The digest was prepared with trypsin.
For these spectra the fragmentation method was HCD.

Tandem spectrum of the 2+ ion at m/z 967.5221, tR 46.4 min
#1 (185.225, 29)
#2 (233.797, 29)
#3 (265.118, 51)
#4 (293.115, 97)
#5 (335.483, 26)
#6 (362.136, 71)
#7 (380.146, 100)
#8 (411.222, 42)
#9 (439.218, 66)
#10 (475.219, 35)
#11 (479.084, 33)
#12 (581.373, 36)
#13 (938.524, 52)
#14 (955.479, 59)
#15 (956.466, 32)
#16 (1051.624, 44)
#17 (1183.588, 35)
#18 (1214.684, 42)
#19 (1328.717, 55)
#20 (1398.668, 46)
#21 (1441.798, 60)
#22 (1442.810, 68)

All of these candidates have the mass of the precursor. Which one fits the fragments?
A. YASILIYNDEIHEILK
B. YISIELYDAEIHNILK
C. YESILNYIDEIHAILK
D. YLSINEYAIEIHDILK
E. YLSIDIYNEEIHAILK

It's C: YESILNYIDEIHAILK.

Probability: 99%
Assignments: 265.118 (a2), 293.115 (b2), 362.136 (b3-H2O), 380.146 (b3), 475.219 (b4-H2O), 581.373 (y5), 938.524 (y8), 1051.624 (y9), 1214.684 (y10), 1328.717 (y11), 1441.798 (y12), 1442.810 (y12 iso1)